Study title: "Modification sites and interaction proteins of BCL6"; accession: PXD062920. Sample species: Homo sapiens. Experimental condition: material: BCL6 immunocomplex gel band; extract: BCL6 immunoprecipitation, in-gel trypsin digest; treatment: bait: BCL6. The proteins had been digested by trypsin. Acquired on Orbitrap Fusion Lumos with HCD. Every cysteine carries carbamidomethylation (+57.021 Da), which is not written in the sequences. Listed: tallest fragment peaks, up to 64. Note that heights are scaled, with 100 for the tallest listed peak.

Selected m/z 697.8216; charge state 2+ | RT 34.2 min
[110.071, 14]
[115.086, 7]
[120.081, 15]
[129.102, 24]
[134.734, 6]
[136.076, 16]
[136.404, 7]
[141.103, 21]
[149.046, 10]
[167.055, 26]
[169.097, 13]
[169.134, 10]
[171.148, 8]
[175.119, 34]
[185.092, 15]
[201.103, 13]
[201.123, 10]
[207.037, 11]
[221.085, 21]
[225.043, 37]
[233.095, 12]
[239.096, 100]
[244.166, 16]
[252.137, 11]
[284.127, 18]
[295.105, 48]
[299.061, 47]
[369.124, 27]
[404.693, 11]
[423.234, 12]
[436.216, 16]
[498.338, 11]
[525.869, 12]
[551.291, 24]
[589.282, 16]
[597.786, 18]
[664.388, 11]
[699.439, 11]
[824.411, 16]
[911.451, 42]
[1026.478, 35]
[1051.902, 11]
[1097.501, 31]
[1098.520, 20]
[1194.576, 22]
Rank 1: (ac)-ASPADSCIQFTR - 99%
Modifications: acetylation on the N-terminus | Chemical formula: C58H91N17O21S | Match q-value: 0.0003 | Protein: B-cell lymphoma 6 protein (BCL6, P41182) | Location: 2-13 | Measured neutral mass: 1393.629 Da | Stretches of unproven order: A1-S2, F10-T11
Annotation: 175.119 is y1, 423.234 is y3, 551.291 is y4, 664.388 is y5, 824.411 is y6, 911.451 is y7, 1026.478 is y8, 1097.501 is y9, 1194.576 is y10, 597.786 is y10^2, 284.127 is int PAD, 120.081 is imm. F